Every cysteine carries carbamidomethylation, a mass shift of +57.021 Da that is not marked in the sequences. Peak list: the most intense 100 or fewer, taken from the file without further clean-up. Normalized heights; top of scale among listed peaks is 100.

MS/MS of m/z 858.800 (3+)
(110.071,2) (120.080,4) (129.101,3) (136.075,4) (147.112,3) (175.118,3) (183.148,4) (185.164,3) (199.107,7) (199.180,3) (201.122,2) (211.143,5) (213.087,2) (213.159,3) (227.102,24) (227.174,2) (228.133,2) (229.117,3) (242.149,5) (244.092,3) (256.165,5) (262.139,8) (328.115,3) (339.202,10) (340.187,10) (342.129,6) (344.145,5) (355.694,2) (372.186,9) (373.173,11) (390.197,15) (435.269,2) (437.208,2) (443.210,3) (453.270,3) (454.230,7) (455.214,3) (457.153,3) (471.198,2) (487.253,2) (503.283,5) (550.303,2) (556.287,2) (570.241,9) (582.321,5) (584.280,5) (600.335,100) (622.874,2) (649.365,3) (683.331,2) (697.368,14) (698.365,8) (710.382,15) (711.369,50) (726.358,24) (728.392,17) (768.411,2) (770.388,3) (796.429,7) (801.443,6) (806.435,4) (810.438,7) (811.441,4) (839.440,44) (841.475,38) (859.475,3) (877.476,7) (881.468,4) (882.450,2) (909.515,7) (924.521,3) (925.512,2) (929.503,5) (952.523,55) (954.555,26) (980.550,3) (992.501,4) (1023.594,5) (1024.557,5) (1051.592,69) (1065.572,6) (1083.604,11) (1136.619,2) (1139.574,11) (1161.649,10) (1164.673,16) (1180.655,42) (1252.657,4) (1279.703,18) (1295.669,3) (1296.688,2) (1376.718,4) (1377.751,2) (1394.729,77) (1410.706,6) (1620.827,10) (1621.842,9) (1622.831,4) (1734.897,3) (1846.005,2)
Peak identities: 147.112 [y1 +K], 262.139 [y2 +D], 390.197 [y3 +Q], 503.283 [y4 +I], 600.335 [y5 +P], 728.392 [y6 +Q], 841.475 [y7 +I], 954.555 [y8 +L], 1083.604 [y9 +E], 1180.655 [y10 +P], 1410.706 [y12 +DD], 256.165 [b3 +AAI], 726.358 [b7], 839.440 [b8 +L], 952.523 [b9 +L], 1051.592 [b10 +V], 1164.673 [b11 +L], 1279.703 [b12 +D], 1394.729 [b13 +D], 1620.827 [b15 +PE], 129.101 [y1-H2O], 372.186 [y3-H2O], 373.173 [y3-NH3], 582.321 [y5-H2O], 710.382 [y6-H2O], 711.369 [y6-NH3], 355.694 [y6-H2O(2+)], 1376.718 [b13-H2O], 698.365 [a7], 811.441 [a8], 1023.594 [a10], 183.148 [PI-CO internal], 185.164 [LV-CO internal], 199.107 [PE-CO internal], 199.180 [LL-CO internal], 201.122 [LD-CO internal], 211.143 [PI internal], 213.087 [DP internal], 213.159 [LV internal], 227.102 [PE internal], 227.174 [LL internal], 229.117 [LD internal], 242.149 [IQ internal], 244.092 [QD internal], 328.115 [DDP internal], 339.202 [IQP internal], 340.187 [PEL internal], 342.129 [DPE internal], 344.145 [LDD internal], 435.269 [AHLL internal], 443.210 [VLDD internal], 453.270 [PELI internal], 454.230 [PIQD internal], 455.214 [DPEL internal], 457.153 [DDPE internal], 471.198 [FDAH internal], 110.071 [imm. H], 120.080 [imm. F], 1621.842 [b15 M+1]
Sequences that fit: {"AAIFDAHLLVLDDPELIQPIQDK": "99%"}
Share of listed intensity explained: 83%
Bonds covered: 17 of 22
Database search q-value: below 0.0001
Neutral mass: 2573.378 Da

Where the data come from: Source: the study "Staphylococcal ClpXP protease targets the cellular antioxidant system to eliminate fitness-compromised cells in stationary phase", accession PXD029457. The sample was obtained from Staphylococcus aureus. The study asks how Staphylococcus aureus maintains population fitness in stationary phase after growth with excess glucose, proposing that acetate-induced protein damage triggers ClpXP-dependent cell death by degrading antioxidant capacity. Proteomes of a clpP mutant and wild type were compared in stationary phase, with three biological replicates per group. Protein cleavage by trypsin. Instrument used: Orbitrap Fusion Lumos.